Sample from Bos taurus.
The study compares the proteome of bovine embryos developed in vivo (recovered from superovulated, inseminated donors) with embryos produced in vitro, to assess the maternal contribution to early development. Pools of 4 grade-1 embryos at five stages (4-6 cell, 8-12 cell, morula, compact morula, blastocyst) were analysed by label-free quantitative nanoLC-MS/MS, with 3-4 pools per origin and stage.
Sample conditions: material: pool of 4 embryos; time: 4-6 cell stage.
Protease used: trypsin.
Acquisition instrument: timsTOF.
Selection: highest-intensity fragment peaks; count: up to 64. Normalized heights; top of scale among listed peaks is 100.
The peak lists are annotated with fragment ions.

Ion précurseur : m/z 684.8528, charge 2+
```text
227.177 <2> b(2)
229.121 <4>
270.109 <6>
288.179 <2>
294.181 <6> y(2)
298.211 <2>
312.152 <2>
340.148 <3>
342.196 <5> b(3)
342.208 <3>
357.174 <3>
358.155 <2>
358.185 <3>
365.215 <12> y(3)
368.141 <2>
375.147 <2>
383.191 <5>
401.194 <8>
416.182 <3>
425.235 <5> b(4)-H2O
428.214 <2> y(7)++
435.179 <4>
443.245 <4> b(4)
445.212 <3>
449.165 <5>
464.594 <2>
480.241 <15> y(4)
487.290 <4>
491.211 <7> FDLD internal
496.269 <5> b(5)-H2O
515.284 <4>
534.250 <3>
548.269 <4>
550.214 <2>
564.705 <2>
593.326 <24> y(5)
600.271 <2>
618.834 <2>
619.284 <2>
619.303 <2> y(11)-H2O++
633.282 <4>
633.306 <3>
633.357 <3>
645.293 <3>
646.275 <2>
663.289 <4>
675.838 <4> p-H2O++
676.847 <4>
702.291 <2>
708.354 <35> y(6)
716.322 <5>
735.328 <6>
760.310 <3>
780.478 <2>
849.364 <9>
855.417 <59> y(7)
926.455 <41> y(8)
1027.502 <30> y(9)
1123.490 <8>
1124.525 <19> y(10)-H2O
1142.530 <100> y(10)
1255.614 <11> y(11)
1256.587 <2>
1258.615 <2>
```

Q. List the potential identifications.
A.
1. LLDTAFDLDAFK 0.99

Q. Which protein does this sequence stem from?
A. 2-oxoglutarate dehydrogenase complex component E1 (OGDH, Q148N0), residues 1009 to 1020 (not unique: other genes encoding it, 1).

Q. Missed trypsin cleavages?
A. Zero missed sites.